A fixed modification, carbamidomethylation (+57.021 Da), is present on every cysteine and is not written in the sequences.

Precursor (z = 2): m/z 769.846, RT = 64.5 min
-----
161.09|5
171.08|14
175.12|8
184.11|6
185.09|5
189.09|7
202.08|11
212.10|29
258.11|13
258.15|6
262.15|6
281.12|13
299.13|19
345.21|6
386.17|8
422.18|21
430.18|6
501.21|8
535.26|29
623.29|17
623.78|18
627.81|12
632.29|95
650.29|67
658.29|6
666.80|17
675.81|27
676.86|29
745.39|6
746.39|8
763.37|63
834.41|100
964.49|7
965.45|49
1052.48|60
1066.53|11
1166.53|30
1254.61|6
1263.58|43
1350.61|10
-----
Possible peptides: {"TSSPNSMAIDICSR": "99%"}
Calculated monoisotopic mass: 1537.6865 Da | Bonds covered: 12 of 13 | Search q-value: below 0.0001 | Protein's organism: Cricetulus griseus | Measured neutral mass: 1537.677 Da
Interpreted peaks: 175.12 y1, 262.15 y2, 422.18 y3, 535.26 y4, 650.29 y5, 763.37 y6, 834.41 y7, 965.45 y8, 1052.48 y9, 1166.53 y10, 1263.58 y11, 632.29 y11 2+, 1350.61 y12, 675.81 y12 2+, 189.09 b2, 623.29 y11-H2O 2+, 623.78 y11-NH3 2+, 666.80 y12-H2O 2+, 171.08 b2-H2O, 258.11 b3-H2O, 161.09 a2, 184.11 int PN-CO, 185.09 int SP, 202.08 int NS, 212.10 int PN, 281.12 int SPN-H2O, 299.13 int SPN, 386.17 int SSPN, 430.18 int PNSM, 501.21 int PNSMA

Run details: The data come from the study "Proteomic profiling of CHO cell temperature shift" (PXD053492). The biological source of the sample is Cricetulus griseus. Recorded for this sample: strain: CHO-K1 (monoclonal antibody producing); material: cells; medium: SFM-II; treatment: temperature shift to 31 °C. The peptides result from digestion with trypsin. How were the spectra acquired? On Orbitrap Eclipse, using HCD.